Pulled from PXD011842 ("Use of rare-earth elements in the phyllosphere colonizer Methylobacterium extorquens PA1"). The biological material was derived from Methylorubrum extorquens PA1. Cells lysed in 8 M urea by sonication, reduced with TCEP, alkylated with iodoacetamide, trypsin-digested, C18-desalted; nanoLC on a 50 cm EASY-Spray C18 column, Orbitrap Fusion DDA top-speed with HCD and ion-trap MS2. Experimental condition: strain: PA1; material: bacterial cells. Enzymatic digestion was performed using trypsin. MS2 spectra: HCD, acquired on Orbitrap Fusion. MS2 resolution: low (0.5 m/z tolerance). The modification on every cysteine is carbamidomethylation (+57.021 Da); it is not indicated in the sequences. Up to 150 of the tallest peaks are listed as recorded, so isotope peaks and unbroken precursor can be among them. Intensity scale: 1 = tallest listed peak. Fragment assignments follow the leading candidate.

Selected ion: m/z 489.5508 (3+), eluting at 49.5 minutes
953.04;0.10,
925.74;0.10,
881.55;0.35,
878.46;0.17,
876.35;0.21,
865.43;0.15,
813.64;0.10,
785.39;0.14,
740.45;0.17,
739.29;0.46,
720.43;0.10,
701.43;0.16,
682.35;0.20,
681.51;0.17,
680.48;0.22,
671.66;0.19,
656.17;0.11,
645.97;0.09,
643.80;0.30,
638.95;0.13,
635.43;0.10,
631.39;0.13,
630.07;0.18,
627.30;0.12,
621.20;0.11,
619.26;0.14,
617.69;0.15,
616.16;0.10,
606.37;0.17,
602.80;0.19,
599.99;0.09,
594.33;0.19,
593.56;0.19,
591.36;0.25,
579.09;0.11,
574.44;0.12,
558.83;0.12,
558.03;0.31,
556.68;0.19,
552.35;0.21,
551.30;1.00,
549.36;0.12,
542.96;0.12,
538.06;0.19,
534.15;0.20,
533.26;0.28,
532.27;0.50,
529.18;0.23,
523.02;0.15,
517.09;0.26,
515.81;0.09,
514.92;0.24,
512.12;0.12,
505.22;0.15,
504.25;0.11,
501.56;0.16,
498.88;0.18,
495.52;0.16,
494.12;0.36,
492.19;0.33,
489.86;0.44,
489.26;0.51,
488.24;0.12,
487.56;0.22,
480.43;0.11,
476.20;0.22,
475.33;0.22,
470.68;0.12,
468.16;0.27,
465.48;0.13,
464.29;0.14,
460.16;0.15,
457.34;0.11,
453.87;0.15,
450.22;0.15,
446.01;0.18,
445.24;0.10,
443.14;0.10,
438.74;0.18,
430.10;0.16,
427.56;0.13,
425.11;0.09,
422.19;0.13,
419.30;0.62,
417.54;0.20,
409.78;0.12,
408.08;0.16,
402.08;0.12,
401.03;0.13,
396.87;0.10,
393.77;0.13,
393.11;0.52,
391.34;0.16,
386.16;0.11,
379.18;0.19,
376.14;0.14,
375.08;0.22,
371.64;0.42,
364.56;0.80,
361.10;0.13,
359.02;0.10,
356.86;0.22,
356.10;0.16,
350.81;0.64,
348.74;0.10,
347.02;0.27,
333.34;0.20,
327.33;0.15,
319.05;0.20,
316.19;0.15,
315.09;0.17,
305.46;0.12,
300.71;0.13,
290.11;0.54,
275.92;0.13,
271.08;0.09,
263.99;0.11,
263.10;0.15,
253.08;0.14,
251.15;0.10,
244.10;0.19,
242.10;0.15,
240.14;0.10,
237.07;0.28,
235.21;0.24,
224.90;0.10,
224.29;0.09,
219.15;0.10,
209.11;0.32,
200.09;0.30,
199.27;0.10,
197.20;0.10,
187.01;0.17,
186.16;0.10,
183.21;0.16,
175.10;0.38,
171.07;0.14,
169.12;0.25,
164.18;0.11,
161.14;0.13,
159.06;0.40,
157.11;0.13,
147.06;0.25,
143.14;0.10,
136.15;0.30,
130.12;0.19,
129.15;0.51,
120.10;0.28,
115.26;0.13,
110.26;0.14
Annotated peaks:
175.10 → y1 +R
290.11 → y2 +D
494.12 → y4 +GF
551.30 → y5 +G
682.35 → y6 +M
739.29 → y7 +G
876.35 → y8 +H
438.74 → y8++
371.64 → y10+++ +HV
169.12 → b2 +[Gln->pyro-Glu]-QG
492.19 → b4 +WH
364.56 → b6++ +VH
785.39 → b7 +G
393.11 → b7++
157.11 → y1-H2O
120.10 → F immonium
159.06 → W immonium
552.35 → y5 iso1
740.45 → y7 iso1
Peptide candidates: {"[Gln->pyro-Glu]-QGWHVHGMGGFDR": "firm, 99%"}
PTMs: cyclisation to pyroglutamate on the N-terminus; Molecular formula: C65H87N21O17S; Theoretical neutral mass: 1465.6310 Da; Precursor error: -0.3 ppm; Intensity explained: 23%; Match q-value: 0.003; Observed mass: 1465.631 Da